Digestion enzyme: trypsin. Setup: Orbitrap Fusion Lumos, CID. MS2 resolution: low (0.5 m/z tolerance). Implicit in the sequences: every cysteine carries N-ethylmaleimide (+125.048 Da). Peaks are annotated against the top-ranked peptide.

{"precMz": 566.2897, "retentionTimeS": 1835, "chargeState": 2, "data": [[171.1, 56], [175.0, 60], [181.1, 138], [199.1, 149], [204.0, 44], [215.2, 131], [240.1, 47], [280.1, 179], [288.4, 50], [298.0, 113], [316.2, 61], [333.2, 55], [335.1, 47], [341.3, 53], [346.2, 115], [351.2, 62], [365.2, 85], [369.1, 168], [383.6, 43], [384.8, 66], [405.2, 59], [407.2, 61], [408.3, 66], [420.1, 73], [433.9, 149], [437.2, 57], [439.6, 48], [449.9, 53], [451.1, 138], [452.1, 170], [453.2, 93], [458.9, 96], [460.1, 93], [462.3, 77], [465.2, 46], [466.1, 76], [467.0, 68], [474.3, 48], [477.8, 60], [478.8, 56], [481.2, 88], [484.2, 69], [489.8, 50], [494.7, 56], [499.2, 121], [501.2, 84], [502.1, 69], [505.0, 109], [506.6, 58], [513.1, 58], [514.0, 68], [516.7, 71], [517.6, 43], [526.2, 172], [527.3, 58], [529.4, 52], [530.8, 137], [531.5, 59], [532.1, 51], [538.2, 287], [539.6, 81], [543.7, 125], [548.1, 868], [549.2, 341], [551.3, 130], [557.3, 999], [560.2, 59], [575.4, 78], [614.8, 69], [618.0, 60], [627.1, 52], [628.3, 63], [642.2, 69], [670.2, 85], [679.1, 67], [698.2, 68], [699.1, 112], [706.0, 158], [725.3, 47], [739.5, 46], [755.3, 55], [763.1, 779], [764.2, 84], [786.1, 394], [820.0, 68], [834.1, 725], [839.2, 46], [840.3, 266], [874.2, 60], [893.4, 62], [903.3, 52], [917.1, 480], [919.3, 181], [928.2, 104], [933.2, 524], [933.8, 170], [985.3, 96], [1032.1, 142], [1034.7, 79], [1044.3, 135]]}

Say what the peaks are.
204.0 y2 | 333.2 y3 | 706.0 y6 | 763.1 y7 | 834.1 y8 | 933.2 y9 | 199.1 b2 | 298.0 b3 | 369.1 b4 | 670.2 b7 | 928.2 b9 | 985.3 b10 | 280.1 b3-H2O | 351.2 b4-H2O | 171.1 a2 | 557.3 prec-H2O++ | 764.2 y7 isotope

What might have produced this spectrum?
#1 PTVAGMIEEGK 0.99

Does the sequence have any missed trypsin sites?
None were missed.

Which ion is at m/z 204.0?
The signal at m/z 204.0 is annotated y2: the last 2 residues (GK), charge 1+.

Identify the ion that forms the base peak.
What appears at m/z 557.3 is prec-H2O++, namely the whole peptide after loss of water.